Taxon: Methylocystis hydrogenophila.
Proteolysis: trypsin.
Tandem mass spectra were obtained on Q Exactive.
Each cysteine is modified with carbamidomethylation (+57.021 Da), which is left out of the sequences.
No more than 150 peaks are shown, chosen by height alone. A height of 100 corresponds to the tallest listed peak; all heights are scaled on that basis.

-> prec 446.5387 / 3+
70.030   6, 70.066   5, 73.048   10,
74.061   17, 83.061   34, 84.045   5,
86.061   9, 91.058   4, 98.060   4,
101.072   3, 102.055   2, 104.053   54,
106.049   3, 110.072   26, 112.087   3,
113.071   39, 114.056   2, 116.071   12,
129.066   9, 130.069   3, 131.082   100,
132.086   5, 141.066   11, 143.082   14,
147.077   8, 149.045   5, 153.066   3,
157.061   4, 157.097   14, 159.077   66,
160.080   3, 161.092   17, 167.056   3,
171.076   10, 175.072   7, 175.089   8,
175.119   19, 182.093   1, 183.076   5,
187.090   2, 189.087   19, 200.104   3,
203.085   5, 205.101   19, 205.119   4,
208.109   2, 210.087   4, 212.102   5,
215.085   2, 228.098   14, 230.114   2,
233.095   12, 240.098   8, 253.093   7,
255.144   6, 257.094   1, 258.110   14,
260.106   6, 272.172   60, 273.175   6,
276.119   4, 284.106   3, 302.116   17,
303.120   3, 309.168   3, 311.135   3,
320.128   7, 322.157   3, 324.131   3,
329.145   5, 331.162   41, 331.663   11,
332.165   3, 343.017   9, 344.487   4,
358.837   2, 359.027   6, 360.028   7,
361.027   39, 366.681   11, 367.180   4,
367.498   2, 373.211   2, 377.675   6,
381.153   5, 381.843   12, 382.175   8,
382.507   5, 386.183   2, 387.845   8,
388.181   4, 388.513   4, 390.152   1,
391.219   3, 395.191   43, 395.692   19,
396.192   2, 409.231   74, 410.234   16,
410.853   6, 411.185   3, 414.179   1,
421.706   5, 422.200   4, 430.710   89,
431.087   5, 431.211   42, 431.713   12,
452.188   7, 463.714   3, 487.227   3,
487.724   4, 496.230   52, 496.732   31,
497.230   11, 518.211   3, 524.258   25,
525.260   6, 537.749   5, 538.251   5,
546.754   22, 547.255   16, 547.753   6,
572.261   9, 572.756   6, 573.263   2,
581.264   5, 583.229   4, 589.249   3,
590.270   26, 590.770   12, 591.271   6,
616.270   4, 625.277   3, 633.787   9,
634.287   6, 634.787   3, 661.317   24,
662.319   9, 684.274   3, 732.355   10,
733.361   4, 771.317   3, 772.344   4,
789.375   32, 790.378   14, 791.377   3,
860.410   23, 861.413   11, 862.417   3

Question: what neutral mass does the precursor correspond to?
In daltons, 1336.594, from (m/z − 1.00728) × 3.

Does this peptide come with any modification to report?
No, none to report.

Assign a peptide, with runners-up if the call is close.
ASSTMAGAHDHPR, firm, 99%

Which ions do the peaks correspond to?
131.082 a2
430.710 y8^2
409.231 y3
159.077 b2
272.172 y2
104.053 Imm-M
496.230 y9^2
395.191 y7^2
431.211 y8^2 M+1
331.162 y5^2
789.375 y7
496.732 y9^2 M+1
590.270 y11^2
110.072 Imm-H
524.258 y4
661.317 y5
860.410 y8
546.754 y10^2
205.101 TM-CO internal
175.119 y1
189.087 ST internal
395.692 y7^2 M+1
302.116 STM-H2O internal
74.061 Imm-T
161.092 ST-CO internal
547.255 y10^2 M+1
410.234 y3 M+1
790.378 y7 M+1
228.098 b3-H2O
258.110 SST-H2O internal
590.770 y11^2 M+1
431.713 y8^2 M+2
233.095 TM internal
331.663 y5^2 M+1
497.230 y9^2 M+2
861.413 y8 M+1
366.681 y6^2
141.066 b2-H2O
171.076 ST-H2O internal
732.355 y6
633.787 y12^2
129.066 AG internal
662.319 y5 M+1
147.077 SS-CO internal
175.089 MA-CO internal
175.072 SS internal
253.093 HD internal
320.128 STM internal
255.144 y2-NH3
273.175 y2 M+1
525.260 y4 M+1
591.271 y11^2 M+2
547.753 y10^2 M+2
634.287 y12^2 M+1
260.106 MAG internal
70.066 Imm-P
203.085 MA internal
421.706 y8-H2O^2
538.251 y10-H2O^2 M+1
537.749 y10-H2O^2
581.264 y11-H2O^2
132.086 a2 M+1
381.153 GAHD internal
329.145 b4-H2O
276.119 SST internal
422.200 y8-NH3^2
157.061 SS-H2O internal
367.180 y6^2 M+1
772.344 y7-NH3
487.724 y9-H2O^2 M+1
205.119 y3^2
733.361 y6 M+1
634.787 y12^2 M+2
791.377 y7 M+2
487.227 y9-H2O^2
160.080 b2 M+1
101.072 AG-CO internal
112.087 Imm-R-NH3
391.219 y3-H2O
303.120 STM-H2O internal M+1
322.157 y5-H2O^2
200.104 AGA internal
332.165 y5^2 M+2
862.417 y8 M+2
625.277 y12-NH3^2
324.131 AHD internal
130.069 AG internal M+1
215.085 TM-H2O internal
396.192 y7^2 M+2
386.183 y7-H2O^2
390.152 HDH internal

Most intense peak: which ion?
That peak, m/z 131.082, is a2: the first 2 residues (AS), charge 1+, minus CO.

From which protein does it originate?
Cytochrome c oxidase subunit 1 (ctaD, A0ABX6EF93, Methylocystis rosea), residues 2 to 14.

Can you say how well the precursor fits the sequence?
Against the calculated m/z of 446.5387, the error is 0.0 ppm.

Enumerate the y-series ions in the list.
y1, y2, y3, y4, y5, y6, y7, y8, y9, y10, y11 and y12.